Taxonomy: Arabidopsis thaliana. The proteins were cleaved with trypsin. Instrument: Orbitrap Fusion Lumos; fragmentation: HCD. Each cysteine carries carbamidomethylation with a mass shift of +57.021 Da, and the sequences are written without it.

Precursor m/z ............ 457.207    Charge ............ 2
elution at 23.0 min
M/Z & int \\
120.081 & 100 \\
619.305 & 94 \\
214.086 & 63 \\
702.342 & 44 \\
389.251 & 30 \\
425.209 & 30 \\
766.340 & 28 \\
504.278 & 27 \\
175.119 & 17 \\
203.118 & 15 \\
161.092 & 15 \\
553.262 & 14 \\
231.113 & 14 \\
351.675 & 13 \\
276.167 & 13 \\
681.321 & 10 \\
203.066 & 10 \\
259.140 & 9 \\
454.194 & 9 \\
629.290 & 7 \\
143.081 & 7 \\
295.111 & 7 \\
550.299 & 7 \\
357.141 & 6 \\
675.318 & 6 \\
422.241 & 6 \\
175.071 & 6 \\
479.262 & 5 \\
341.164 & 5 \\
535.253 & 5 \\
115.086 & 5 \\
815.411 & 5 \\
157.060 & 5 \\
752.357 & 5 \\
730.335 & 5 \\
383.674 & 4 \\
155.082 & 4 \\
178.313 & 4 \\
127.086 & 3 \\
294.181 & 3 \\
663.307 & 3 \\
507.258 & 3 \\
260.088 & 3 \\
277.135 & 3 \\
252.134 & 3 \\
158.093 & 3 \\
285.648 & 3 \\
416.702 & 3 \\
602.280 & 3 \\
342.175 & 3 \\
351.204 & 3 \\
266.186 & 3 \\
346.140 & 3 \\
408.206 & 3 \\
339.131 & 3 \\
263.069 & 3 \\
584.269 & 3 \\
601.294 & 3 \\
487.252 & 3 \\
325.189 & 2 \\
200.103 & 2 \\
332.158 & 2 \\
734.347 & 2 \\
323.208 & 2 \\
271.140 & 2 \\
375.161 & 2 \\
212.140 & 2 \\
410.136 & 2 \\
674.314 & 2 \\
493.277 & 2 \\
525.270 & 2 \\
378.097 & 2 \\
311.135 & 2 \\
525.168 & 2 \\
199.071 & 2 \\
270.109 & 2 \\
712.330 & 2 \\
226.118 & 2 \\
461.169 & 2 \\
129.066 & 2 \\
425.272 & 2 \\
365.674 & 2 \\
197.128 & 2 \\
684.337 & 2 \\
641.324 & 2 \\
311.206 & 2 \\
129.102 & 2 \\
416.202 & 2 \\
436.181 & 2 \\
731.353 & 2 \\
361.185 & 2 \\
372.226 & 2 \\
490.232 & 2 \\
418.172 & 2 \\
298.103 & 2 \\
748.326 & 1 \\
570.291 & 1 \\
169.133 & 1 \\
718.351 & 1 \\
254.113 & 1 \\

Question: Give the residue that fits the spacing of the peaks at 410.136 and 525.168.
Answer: The residue matching the gap of 115.032 is aspartate (D), residue mass 115.027.

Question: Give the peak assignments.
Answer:
y1 +R	175.119
y2 +T	276.167
y3 +I	389.251
y4 +D	504.278
y5 +D	619.305
y6 +M[Oxidation]	766.340
y6^2	383.674
b2 +FM[Oxidation]	295.111
b3 +D	410.136
b4 +D	525.168
y1-NH3	158.093
y2-NH3	259.140
y3-NH3	372.226
y4-NH3	487.252
y5-H2O	601.294
y5-NH3	602.280
y6-CH4SO	702.342
y6-H2O	748.326
y6-CH4SO^2	351.675
y6-NH3^2	375.161
b2-CH4SO	231.113
b3-CH4SO	346.140
b4-CH4SO	461.169
precursor-CH4SO^2	425.209
int(M[Oxidation]D)	263.069
int(M[Oxidation]DD)	378.097
F immonium	120.081

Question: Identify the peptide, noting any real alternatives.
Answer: FM[Oxidation]DDITR
Reliability: 99%

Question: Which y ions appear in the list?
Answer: y1, y2, y3, y4, y5 and y6.

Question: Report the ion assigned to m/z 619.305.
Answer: Assignment for m/z 619.305: y5, i.e. the last 5 residues (DDITR), charge 1+.